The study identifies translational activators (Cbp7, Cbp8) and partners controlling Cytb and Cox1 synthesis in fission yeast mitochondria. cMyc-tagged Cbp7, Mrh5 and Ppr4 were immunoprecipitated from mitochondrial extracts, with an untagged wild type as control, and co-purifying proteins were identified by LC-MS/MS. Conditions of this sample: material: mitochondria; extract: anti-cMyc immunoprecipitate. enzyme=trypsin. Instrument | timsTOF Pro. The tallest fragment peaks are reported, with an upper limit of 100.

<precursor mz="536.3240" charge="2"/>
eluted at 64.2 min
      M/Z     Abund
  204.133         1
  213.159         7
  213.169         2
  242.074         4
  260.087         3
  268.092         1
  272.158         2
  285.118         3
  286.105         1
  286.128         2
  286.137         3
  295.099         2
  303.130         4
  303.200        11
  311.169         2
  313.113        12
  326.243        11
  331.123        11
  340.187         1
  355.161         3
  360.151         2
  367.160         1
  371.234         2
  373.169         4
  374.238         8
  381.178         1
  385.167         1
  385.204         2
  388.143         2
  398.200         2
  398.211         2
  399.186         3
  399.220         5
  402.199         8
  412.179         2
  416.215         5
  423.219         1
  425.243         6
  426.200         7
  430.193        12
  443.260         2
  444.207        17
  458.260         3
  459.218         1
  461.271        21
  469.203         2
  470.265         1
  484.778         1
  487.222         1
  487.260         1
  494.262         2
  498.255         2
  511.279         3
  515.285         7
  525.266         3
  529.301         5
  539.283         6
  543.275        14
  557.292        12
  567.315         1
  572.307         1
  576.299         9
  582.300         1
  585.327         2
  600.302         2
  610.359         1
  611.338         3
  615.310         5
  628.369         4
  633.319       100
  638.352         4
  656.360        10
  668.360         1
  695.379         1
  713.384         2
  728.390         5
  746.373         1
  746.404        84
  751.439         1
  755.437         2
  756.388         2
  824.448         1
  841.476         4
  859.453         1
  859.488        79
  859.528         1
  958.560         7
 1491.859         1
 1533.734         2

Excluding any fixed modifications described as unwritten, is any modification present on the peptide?
No, there is none to report.

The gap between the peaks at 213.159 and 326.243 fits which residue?
Gap 113.084: leucine or isoleucine (L/I), residue mass 113.084.

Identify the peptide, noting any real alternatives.
1) LVLLGDSAVGK | 99%

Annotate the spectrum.
204.133 is y2, 213.159 is b2, 242.074 is int GDS-H2O, 260.087 is int GDS, 286.137 is int LGD, 303.200 is y3, 326.243 is b3, 331.123 is int GDSA, 373.169 is int LGDS, 374.238 is y4, 399.220 is int LLGD, 443.260 is y5-H2O, 461.271 is y5, 576.299 is y6, 615.310 is y7-H2O, 633.319 is y7, 728.390 is y8-H2O, 746.404 is y8, 751.439 is b8-H2O, 841.476 is y9-H2O, 859.488 is y9, 958.560 is y10